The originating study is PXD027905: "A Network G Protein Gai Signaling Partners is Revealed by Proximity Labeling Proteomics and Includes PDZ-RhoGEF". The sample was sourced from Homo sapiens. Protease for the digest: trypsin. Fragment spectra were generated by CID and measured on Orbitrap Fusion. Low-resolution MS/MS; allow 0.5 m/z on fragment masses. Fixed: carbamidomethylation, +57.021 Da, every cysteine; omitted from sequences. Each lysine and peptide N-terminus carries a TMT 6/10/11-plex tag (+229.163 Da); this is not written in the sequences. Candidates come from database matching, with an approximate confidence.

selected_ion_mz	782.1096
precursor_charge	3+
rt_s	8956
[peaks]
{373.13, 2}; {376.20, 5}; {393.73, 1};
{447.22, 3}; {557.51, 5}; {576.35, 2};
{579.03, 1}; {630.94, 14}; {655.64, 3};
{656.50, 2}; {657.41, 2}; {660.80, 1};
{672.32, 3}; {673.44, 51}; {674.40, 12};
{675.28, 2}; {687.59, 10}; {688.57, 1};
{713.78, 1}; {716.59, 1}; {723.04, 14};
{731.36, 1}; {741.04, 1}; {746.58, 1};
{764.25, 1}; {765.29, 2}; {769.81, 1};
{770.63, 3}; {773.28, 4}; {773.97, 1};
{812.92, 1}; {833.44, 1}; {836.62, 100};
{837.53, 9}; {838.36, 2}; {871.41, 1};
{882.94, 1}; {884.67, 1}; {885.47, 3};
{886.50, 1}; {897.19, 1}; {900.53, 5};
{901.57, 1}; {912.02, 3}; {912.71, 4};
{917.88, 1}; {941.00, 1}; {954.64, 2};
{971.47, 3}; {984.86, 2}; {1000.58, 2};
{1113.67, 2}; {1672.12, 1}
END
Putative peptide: DDIQALDIFLANLPEAK (almost certain, 99%)
Mods: only the fixed ones; Elemental formula: C101[13C]8H176N22[15N]2O32; Mass error: -0.9 ppm; Matched intensity: 77%; Bonds covered: 8 of 16; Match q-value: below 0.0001; Protein match: E3 ubiquitin-protein ligase RNF213 (RNF213, Q63HN8); Residues: 2991-3007; Organism: Homo sapiens; Order not shown by the fragments: D1-L6, D7-I8, N12-L13, P14-E15
Labelled peaks: 376.20 [y1 +K] | 447.22 [y2 +A] | 673.44 [y4 +PE] | 900.53 [y6 +NL] | 971.47 [y7 +A] | 885.47 [b6] | 1113.67 [b8 +DI] | 557.51 [b8^2+] | 630.94 [b9^2+ +F] | 687.59 [b10^2+ +L] | 723.04 [b11^2+ +A] | 836.62 [b13^2+ +NL] | 984.86 [b16^2+ +PEA] | 674.40 [y4 iso1] | 886.50 [b6 iso1] | 901.57 [y6 iso1]